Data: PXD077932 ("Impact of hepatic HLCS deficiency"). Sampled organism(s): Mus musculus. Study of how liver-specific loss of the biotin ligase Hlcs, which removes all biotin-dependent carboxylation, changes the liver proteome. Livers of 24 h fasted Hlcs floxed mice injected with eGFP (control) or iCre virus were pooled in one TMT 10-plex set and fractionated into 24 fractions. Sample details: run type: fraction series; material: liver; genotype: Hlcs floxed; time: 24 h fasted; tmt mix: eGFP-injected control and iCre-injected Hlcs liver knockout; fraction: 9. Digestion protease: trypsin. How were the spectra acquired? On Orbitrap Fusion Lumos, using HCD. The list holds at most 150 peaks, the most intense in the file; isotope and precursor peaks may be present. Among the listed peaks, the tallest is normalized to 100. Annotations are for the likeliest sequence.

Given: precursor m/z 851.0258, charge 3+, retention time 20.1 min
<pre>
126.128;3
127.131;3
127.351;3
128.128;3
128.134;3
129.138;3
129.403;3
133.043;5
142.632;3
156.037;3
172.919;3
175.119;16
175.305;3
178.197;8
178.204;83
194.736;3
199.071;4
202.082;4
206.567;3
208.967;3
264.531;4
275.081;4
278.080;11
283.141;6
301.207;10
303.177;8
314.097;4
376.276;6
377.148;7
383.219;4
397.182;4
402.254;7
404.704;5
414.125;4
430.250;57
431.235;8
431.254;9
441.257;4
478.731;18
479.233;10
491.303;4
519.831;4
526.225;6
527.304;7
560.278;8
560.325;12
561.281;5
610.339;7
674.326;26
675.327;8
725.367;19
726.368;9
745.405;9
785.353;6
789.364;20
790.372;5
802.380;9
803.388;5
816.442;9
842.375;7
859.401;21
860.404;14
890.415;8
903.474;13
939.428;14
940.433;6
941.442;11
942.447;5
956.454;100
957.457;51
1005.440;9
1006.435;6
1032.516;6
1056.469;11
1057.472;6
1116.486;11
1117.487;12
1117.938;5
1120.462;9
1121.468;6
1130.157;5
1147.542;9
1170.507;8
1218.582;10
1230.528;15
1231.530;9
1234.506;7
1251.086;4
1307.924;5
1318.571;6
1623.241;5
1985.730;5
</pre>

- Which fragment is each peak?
  175.119 = y1 | 303.177 = y2 | 431.235 = y3 | 560.278 = y4 | 802.380 = y6 | 859.401 = y7 | 956.454 = y8 | 478.731 = y8²⁺ | 1116.486 = y9 | 1230.528 = y10 | 301.207 = b1 | 430.250 = b2 | 527.304 = b3 | 789.364 = b5 | 890.415 = b6 | 1005.440 = b7 | 1120.462 = b8 | 1234.506 = b9 | 785.353 = y6-NH3 | 842.375 = y7-NH3 | 939.428 = y8-NH3 | 610.339 = b4-CH4SO | 725.367 = b5-CH4SO | 941.442 = b7-CH4SO | 1056.469 = b8-CH4SO | 1170.507 = b9-CH4SO | 402.254 = a2 | 202.082 = int(NS) | 275.081 = int(NC(+57.02)) | 283.141 = int(PGQ) | 397.182 = int(PGQN) | 526.225 = int(PGQNE) | 133.043 = immonium C(cam) | 126.128 = tag reporter | 127.131 = tag reporter | 128.128 = tag reporter | 128.134 = tag reporter | 129.138 = tag reporter | 431.254 = b2+i | 479.233 = y8²⁺+i | 561.281 = y4+i | 726.368 = b5-CH4SO+i | 790.372 = b5+i | 803.388 = y6+i | 860.404 = y7+i | 940.433 = y8-NH3+i | 942.447 = b7-CH4SO+i | 957.457 = y8+i | 1006.435 = b7+i | 1057.472 = b8-CH4SO+i | 1117.487 = y9+i | 1121.468 = b8+i | 1231.530 = y10+i

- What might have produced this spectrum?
  (+229.16)-AEPM(+15.99)DTDDNSNC(+57.02)PGQNEQQR, 99%

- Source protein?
  Mediator of RNA polymerase II transcription subunit 7 (Med7, Q9CZB6), residues 186 to 205.

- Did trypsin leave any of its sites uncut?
  None present.

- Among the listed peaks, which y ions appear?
  y1, y2, y3, y4, y6, y7, y8, y9 and y10.

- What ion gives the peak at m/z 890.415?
  At m/z 890.415: b6, corresponding to the first 6 residues (AEPMDT), charge 1+.